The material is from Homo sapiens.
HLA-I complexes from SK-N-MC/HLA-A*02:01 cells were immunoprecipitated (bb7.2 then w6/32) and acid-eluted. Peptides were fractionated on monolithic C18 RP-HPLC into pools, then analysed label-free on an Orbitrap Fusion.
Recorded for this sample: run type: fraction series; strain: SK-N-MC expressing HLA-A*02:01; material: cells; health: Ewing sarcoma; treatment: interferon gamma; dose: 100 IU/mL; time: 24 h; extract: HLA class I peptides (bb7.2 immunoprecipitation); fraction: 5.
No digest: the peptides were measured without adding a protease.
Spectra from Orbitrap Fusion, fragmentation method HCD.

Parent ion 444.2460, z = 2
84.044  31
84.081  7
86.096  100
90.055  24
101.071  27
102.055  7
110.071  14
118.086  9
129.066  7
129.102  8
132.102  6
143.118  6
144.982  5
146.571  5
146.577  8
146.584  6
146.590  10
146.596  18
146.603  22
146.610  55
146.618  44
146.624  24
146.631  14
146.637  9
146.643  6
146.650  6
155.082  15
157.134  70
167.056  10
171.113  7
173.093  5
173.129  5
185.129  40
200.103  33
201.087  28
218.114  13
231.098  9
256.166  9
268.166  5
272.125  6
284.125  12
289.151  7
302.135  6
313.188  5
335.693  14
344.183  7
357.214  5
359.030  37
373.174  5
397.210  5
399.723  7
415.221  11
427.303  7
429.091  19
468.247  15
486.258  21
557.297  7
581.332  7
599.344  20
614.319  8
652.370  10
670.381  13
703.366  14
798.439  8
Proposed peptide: AIATELAQA
Chance of being right: 99%
Modified residues: none; Chemical formula: C38H66N10O14; Calculated monoisotopic mass: 886.4760 Da; Intensity explained: 58%; Cleavages seen: 7 of 8; Protein: Dynein axonemal assembly factor 5 (DNAAF5, Q86Y56); Location: 474-482; Organism: Homo sapiens; Neutral mass: 886.477 Da
Peaks accounted for: 86.10 imm(L/I) | 157.13 a2 | 185.13 b2 | 200.10 y2-H2O | 84.04 imm(E-H2O) | 201.09 y2-NH3 | 101.07 imm(Q) | 90.06 y1 | 486.26 b5 | 599.34 b6 | 468.25 b5-H2O | 155.08 AT-H2O internal | 703.37 y7 | 218.11 y2 | 670.38 b7 | 284.13 ATE-H2O internal | 415.22 IATE internal | 652.37 b7-H2O | 256.17 b3 | 231.10 TE internal | 798.44 b8 | 614.32 y6-H2O | 102.06 imm(E) | 581.33 b6-H2O | 289.15 y3 | 344.18 TEL internal | 272.13 y3-NH3 | 302.14 ATE internal | 313.19 LAQ internal | 173.09 AT internal | 357.21 b4